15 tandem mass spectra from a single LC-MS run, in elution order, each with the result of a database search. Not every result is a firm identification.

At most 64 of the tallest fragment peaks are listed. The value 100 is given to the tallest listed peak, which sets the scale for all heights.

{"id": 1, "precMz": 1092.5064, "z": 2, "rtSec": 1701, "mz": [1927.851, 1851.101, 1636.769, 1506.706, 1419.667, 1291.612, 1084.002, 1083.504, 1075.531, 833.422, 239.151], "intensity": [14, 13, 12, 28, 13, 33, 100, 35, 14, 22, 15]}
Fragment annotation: y7 833.422; y9 1075.531; y11 1291.612; y12 1419.667; y13 1506.706; y16 1927.851; b2-H2O 239.151; precursor-H2O++ 1083.504; precursor-NH3++ 1084.002
Possible identities: {"QKYEESQSELESSQK[+27.9949]EAR": "unlikely"}
Observed mass: 2182.998 Da

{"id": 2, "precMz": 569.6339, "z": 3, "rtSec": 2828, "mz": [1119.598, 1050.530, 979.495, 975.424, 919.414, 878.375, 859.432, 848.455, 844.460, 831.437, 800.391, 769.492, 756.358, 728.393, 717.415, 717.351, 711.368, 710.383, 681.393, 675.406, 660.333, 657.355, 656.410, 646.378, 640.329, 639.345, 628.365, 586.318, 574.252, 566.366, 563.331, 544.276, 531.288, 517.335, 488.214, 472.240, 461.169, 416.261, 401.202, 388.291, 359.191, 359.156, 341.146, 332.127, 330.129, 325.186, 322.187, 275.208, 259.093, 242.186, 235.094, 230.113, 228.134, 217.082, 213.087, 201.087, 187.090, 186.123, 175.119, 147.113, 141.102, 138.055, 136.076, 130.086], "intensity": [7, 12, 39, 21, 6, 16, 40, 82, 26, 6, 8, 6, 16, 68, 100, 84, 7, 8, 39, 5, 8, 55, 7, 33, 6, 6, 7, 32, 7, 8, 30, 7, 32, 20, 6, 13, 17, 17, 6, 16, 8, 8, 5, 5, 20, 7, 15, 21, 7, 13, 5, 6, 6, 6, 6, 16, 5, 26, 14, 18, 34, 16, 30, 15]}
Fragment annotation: y1 147.113; y2 275.208; y3 388.291; y4 517.335; y5 646.378; y6 717.415; y7 848.455; y8 979.495; y9 1050.530; b1 186.123; b5 586.318; b6 657.355; b7 728.393; b8 859.432; y1-NH3 130.086; y5-H2O 628.365; y13-NH3++ 717.351; b6-H2O 639.345; b6-NH3 640.329; b7-H2O 710.383; b7-NH3 711.368; a8 831.437; AE internal 201.087; TD internal 217.082; LK internal 242.186; EE internal 259.093; AEE internal 330.129; MAE internal 332.127; TDAA internal 359.156; AITD internal 401.202; MAEE internal 461.169
Possible identities: {"[+57.0215]-KAITDAAMMAEELKK": "probable"}
Precursor error: +3.3 ppm
Observed mass: 1705.880 Da

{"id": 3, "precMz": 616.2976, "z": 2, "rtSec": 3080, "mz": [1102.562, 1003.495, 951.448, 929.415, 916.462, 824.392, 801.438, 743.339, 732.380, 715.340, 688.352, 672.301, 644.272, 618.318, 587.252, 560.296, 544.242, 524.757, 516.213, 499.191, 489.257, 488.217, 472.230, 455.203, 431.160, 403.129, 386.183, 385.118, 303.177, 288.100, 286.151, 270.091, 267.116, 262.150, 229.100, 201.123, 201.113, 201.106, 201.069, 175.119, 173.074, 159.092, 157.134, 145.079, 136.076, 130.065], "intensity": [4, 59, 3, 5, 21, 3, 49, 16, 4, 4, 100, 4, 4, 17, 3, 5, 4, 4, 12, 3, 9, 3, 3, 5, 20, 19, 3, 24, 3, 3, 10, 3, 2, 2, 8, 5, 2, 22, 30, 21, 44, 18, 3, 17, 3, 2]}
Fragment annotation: no assignments
Possible identities: no reliable match
Observed mass: 1230.581 Da

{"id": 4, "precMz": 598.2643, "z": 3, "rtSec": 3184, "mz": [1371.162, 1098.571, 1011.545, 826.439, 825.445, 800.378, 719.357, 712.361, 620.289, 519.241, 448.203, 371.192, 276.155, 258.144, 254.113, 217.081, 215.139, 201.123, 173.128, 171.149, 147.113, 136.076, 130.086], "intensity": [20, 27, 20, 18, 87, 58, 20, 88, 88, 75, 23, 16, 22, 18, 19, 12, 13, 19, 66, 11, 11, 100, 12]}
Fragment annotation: y1 147.113; y2 276.155; y4 448.203; y5 519.241; y6 620.289; y7 719.357; b2 201.123; y1-NH3 130.086; y2-H2O 258.144; a2 173.128; LT internal 215.139; TD internal 217.081; imm Y 136.076
Possible identities: {"SLTDDSEYYVTAGDEK": "probable"}
Precursor error: +1.3 ppm
Taxon: Mus musculus
Observed mass: 1791.771 Da

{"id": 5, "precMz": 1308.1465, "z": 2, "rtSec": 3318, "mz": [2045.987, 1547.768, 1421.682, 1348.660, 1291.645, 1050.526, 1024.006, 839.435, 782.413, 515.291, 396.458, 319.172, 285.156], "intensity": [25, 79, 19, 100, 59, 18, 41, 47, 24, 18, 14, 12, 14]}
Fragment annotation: y3 319.172; y5 515.291; y8 782.413; y9 839.435; y11 1050.526; y14 1291.645; y15 1348.660; y18 1547.768; y24 2045.987; b17 1421.682; NGI internal 285.156
Possible identities: {"GENGIVGPTGSVGAAGPSGPNGPP[+15.9949]GPVGSR": "unlikely"}
Observed mass: 2614.278 Da

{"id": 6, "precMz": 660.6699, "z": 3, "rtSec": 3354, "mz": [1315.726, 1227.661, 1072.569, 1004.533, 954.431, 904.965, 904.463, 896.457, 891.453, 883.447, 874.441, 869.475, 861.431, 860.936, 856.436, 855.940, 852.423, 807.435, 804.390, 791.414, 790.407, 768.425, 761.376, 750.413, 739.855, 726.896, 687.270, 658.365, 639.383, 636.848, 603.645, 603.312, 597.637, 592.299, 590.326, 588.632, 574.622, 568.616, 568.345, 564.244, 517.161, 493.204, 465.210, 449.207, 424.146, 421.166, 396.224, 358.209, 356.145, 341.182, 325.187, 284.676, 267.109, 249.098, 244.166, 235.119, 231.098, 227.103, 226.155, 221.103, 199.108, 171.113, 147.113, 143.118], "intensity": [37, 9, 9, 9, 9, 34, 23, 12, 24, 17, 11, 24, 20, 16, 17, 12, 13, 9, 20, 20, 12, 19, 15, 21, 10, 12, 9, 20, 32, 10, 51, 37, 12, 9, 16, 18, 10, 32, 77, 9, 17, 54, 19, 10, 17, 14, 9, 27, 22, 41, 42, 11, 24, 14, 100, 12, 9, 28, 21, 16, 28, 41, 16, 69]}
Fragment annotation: y1 147.113; y2 244.166; y3 358.209; y5 568.345; y5++ 284.676; y6 639.383; y7 768.425; y8 869.475; b2 171.113; b6 687.270; y2-H2O 226.155; y3-NH3 341.182; y7-H2O 750.413; a2 143.118; PLN internal 325.187; APLN internal 396.224; PEE[+23.9581]H internal 517.161
Possible identities: {"VAPEEHPTLLTEAPLNPK plus an aluminium ion in place of three protons (+23.958 Da), site not determined": "probable"}
Observed mass: 1978.988 Da

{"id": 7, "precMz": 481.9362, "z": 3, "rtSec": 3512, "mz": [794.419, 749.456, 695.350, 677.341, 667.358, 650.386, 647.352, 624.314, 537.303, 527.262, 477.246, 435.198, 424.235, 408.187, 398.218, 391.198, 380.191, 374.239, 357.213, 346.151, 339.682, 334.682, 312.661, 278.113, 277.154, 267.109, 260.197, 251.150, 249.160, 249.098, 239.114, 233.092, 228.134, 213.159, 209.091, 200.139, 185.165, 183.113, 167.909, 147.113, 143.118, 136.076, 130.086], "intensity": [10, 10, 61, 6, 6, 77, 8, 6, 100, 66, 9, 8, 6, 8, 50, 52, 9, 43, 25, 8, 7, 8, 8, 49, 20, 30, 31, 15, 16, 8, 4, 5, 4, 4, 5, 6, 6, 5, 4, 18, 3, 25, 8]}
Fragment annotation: y1 147.113; y2 260.197; y3 374.239; y4 537.303; y5 650.386; y6 749.456; b3 398.218; b4 527.262; b5 624.314; b5++ 312.661; b6 695.350; b7 794.419; y1-NH3 130.086; y3-NH3 357.213; b6-H2O 677.341; a6 667.358; VL-CO internal 185.165; NL-CO internal 200.139; VL internal 213.159; NL internal 228.134; HE-CO internal 239.114; HE-H2O internal 249.098; LY-CO internal 249.160; LH internal 251.150; HE internal 267.109; LY internal 277.154; YN internal 278.113; LHE internal 380.191; LYN internal 391.198; HEPA internal 435.198; LHEP internal 477.246; imm Y 136.076
Possible identities: {"FLHEPAVLYNLK": "confident"}
Precursor error: -3.7 ppm
Observed mass: 1442.787 Da

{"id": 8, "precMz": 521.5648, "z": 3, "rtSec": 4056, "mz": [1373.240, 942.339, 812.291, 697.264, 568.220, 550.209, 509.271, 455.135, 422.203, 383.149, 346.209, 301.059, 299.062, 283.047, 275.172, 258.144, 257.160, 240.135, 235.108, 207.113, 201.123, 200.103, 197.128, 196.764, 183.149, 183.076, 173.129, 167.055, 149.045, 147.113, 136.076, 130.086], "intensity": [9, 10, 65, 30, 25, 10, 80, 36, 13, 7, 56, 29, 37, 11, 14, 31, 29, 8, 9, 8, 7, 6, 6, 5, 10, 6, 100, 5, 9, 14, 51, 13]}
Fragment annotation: y1 147.113; y2 275.172; y3 346.209; y4 509.271; b2 201.123; b4 455.135; b5 568.220; b6 697.264; b7 812.291; y1-NH3 130.086; y2-H2O 257.160; y2-NH3 258.144; b5-H2O 550.209; a2 173.129; AQ internal 200.103; YA-CO internal 207.113; YA internal 235.108; imm Y 136.076
Possible identities: {"SIDDLEDELYAQK with an aluminium ion in place of three protons (+23.958 Da); the site is not settled": "probable"}
Taxon: Mus musculus
Observed mass: 1561.673 Da

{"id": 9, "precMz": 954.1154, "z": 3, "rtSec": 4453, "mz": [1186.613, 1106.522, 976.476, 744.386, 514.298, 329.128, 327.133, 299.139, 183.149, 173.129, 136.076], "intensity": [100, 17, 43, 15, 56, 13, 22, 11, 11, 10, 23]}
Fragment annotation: y5 514.298; y7 744.386; y9 976.476; y11 1186.613; b2 327.133; a2 299.139; imm Y 136.076
Possible identities: {"YYFQVSAVNC[+57.0215]AGQGEPITMTEPAQAK": "possible"}
Observed mass: 2859.324 Da

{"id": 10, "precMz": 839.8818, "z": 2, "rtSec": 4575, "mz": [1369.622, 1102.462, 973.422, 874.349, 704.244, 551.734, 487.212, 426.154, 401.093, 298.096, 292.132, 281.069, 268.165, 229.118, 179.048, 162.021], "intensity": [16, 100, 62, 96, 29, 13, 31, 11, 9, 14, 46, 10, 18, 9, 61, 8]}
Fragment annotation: y1 179.048; y2 292.132; b2 298.096; b3 426.154; b5 704.244; b7 874.349; b8 973.422; b8++ 487.212; b9 1102.462; b9++ 551.734; b12-H2O 1369.622; VE internal 229.118
Possible identities: {"C[+57.0215]HQYDGLVELATIC[+57.0215]": "confident"}
Precursor error: -0.0 ppm
Taxon: Mus musculus
Observed mass: 1677.749 Da

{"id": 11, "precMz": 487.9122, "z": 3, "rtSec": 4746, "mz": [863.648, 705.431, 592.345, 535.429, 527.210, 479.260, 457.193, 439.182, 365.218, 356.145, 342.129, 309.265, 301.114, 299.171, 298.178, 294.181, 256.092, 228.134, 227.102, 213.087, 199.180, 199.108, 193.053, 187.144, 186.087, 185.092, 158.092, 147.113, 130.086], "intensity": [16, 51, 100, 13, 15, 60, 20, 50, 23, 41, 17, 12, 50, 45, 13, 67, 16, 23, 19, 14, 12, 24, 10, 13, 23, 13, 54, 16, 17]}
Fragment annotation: y1 147.113; y2 294.181; y3 365.218; y4 479.260; y5 592.345; y6 705.431; b2 186.087; b3 301.114; b5 527.210; y1-NH3 130.086; a2 158.092; DP-CO internal 185.092; PE-CO internal 199.108; DP internal 213.087; PE internal 227.102; LN internal 228.134; LNA internal 299.171; DPE internal 342.129; PEE internal 356.145; PEET internal 457.193
Possible identities: {"[+57.0215]-GADPEETILNAFK": "likely"}
Observed mass: 1460.715 Da

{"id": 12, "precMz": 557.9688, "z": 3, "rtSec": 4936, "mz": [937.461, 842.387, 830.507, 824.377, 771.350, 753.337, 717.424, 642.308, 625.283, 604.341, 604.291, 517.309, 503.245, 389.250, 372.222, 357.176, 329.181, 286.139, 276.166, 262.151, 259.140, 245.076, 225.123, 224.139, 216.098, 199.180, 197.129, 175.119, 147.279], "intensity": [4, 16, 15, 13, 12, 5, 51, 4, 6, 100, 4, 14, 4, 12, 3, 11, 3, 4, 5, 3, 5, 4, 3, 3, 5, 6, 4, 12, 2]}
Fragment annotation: y1 175.119; y2 276.166; y3 389.250; y4 517.309; y5 604.341; y6 717.424; y7 830.507; b3 357.176; b5 642.308; b6 771.350; b7 842.387; y2-NH3 259.140; y3-NH3 372.222; b2-H2O 224.139; b2-NH3 225.123; b5-NH3 625.283; b6-H2O 753.337; b7-H2O 824.377; b8-H2O 937.461; a3 329.181; SQ internal 216.098; DE internal 245.076; EK[+27.9949] internal 286.139
Possible identities: {"QLDEK[+27.9949]EALISQLTR": "probable"}
Precursor error: +0.4 ppm
Taxon: Mus musculus
Observed mass: 1670.885 Da

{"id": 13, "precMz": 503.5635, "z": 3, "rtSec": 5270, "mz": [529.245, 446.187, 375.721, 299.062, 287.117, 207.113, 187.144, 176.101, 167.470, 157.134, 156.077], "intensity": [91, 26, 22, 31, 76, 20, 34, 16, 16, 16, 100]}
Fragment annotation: y1 156.077; y2 287.117; y4 529.245
Possible identities: {"MSFEDSVAILEMH": "probable"}
Precursor error: -0.0 ppm
Taxon: Mus musculus
Observed mass: 1507.669 Da

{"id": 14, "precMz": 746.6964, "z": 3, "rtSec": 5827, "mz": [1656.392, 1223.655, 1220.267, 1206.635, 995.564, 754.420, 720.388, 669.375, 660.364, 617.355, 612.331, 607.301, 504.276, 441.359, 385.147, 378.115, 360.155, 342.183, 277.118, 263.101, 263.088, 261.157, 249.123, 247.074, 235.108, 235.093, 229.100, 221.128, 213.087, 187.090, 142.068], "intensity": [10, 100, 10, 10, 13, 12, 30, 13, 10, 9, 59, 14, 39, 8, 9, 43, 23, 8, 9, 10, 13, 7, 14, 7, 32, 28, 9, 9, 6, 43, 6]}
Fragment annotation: y2 261.157; y4 504.276; y5 617.355; y6 754.420; y8 995.564; y10 1223.655; y10++ 612.331; b2 263.088; b3 378.115; y10-NH3 1206.635; y11-NH3++ 660.364; a2 235.093; TF-CO internal 221.128; PM internal 229.100; DF-CO internal 235.108; MD internal 247.074; TF internal 249.123; DF internal 263.101; FE internal 277.118; LPM internal 342.183; PMLQH internal 607.301; PMLQHI internal 720.388
Possible identities: {"MMDFETFLPMLQHISK[+27.9949]NK": "unlikely"}
Observed mass: 2237.067 Da

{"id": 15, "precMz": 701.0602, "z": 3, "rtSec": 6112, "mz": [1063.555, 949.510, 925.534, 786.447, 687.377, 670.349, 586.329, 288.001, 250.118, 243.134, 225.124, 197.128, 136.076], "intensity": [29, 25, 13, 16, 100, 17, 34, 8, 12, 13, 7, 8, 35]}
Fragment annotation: y5 586.329; y6 687.377; y7 786.447; y8 949.510; y9 1063.555; b2 243.134; b8 925.534; y6-NH3 670.349; b2-H2O 225.124; imm Y 136.076
Possible identities: {"ELLLQTNLINYVTSIRPN": "probable"}
Precursor error: +0.4 ppm
Taxon: Mus musculus
Observed mass: 2100.159 Da

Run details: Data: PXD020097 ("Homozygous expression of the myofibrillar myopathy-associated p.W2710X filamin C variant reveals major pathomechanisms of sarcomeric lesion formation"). Material from Mus musculus was analysed. The study examines homozygous knock-in mice carrying the myofibrillar myopathy-associated filamin C p.W2711X truncation to uncover mechanisms of sarcomeric lesion formation. Type I and type II fibers were laser-microdissected from soleus muscle of homozygous and wild-type mice and compared by label-free spectral-counting proteomics. Sample conditions: material: soleus muscle fiber sarcoplasm, laser-microdissected; extract: tryptic digest. The digesting enzyme was trypsin. The mass spectrometer was Q Exactive.